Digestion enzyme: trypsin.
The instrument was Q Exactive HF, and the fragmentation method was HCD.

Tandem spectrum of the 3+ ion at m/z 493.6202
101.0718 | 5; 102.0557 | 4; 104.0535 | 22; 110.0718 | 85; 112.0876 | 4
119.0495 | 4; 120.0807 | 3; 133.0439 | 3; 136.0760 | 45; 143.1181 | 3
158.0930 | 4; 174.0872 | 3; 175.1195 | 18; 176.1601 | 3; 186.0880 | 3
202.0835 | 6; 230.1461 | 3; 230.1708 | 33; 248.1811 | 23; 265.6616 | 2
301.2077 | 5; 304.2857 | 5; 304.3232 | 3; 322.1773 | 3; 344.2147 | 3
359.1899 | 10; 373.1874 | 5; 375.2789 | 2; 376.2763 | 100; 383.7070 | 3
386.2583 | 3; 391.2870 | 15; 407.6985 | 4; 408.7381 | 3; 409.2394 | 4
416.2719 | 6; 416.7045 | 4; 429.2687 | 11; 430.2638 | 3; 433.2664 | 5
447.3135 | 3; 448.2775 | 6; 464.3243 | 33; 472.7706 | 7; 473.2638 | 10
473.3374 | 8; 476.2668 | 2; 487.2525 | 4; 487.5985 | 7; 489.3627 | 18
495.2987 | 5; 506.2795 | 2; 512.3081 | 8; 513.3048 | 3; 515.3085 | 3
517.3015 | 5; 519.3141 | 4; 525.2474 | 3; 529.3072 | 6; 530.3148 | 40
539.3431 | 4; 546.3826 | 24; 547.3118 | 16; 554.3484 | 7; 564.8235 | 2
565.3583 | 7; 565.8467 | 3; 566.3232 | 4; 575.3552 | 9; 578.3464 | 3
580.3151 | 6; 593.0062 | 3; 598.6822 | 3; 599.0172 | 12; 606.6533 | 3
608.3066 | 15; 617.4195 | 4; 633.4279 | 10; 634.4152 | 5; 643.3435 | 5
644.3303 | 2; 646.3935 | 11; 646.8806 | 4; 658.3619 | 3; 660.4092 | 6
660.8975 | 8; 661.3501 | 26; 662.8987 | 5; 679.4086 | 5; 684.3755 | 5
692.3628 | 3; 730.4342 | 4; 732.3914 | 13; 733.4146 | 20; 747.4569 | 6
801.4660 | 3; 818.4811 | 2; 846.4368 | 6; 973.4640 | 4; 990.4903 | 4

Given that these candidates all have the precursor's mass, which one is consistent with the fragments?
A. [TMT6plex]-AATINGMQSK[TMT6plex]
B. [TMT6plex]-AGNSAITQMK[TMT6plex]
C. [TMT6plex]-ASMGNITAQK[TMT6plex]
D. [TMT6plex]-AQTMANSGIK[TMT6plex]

Option: D; peptide: [TMT6plex]-AQTMANSGIK[TMT6plex].

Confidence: almost certain
Marked peaks: 101.0718 (Q immonium) | 104.0535 (M immonium) | 230.1708 (intact tag) | 301.2077 (b1) | 376.2763 (y1) | 429.2687 (b2) | 489.3627 (y2) | 512.3081 (b3-18) | 530.3148 (b3) | 546.3826 (y3) | 643.3435 (b4-18) | 644.3303 (b4-17) | 661.3501 (b4) | 730.4342 (y5-17) | 732.3914 (b5) | 747.4569 (y5) | 801.4660 (y6-17) | 846.4368 (b6) | 973.4640 (b8-17) | 990.4903 (b8)